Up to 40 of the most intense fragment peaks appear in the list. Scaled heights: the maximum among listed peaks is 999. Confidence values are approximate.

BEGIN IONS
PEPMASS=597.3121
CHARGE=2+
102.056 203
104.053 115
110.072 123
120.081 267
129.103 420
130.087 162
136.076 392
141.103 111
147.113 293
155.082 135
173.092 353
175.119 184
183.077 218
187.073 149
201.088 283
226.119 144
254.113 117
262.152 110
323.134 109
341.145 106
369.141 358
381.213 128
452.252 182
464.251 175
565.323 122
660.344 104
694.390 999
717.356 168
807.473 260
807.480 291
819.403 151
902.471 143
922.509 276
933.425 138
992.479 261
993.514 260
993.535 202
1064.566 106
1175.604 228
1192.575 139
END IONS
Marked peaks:
- a1, 102.056
- immonium F, 120.081
- y1-H2O, 129.103
- y1-NH3, 130.087
- y1, 147.113
- a2, 173.092
- b2-H2O, 183.077
- AD internal, 187.073
- b2, 201.088
- b3-H2O, 254.113
- b4-H2O, 369.141
- y3, 381.213
- y4, 452.252
- y6, 694.390
- y7, 807.473
- y8, 922.509
- y9, 993.535
- y10, 1064.566
Call: EAADIGK(cam)ASFK
Probability: 75%
Neutral mass: 1192.610 Da

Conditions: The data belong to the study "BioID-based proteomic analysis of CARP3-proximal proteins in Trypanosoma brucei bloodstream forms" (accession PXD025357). The sample analysed here came from Trypanosoma brucei. Sample details: material: cells; time: bloodstream form. Proteolytic enzyme: trypsin. Recorded on Q Exactive. Fragment m/z values are singly charged equivalents where a charge could be assigned, and as recorded otherwise.